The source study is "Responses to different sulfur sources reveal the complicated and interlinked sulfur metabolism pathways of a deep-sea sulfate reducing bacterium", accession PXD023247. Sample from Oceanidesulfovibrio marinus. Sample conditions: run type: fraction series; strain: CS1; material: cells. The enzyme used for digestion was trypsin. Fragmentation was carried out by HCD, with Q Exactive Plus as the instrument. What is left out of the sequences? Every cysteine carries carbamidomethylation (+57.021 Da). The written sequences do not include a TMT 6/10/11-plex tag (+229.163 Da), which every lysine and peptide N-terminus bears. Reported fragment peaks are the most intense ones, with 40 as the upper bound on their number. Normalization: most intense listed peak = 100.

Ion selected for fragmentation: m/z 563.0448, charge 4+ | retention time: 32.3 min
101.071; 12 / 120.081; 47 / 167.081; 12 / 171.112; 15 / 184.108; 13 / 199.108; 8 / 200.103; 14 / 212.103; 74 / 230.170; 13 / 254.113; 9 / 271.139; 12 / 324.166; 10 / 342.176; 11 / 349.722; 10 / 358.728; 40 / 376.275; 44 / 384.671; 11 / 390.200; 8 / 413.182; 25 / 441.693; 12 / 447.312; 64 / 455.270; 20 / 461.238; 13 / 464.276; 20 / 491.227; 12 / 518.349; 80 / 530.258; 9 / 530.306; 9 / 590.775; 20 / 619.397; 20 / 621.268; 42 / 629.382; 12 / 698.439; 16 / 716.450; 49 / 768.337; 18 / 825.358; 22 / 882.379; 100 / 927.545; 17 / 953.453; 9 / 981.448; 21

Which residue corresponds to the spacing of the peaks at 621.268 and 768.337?
The gap amounts to 147.069; the matching residue is phenylalanine (F) at residue mass 147.068.

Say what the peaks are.
- 101.071: immonium Q
- 120.081: immonium F
- 171.112: internal-PT-CO
- 184.108: internal-PN-CO
- 199.108: internal-PT
- 200.103: internal-QA
- 212.103: internal-PN
- 230.170: cleaved tag
- 271.139: internal-QAA
- 342.176: internal-GGVQ
- 349.722: y5-H2O++
- 358.728: y5++
- 376.275: y1
- 390.200: b1
- 447.312: y2
- 455.270: y7-H2O++
- 461.238: b2
- 464.276: y7++
- 518.349: y3
- 619.397: y4
- 621.268: b3
- 698.439: y5-H2O
- 716.450: y5
- 768.337: b4
- 825.358: b5
- 882.379: b6
- 927.545: y7
- 953.453: a7
- 981.448: b7

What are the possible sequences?
CACFGGVQAAAPNPTAAK, very strong, 99%

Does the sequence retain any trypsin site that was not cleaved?
Missed cleavages: none.

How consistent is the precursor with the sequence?
The calculated m/z comes out at 563.0447, for an error of +0.1 ppm.

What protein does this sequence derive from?
cytochrome-c3 hydrogenase (DQK91_07030, A0A6P1ZIM3), residues 162 to 179.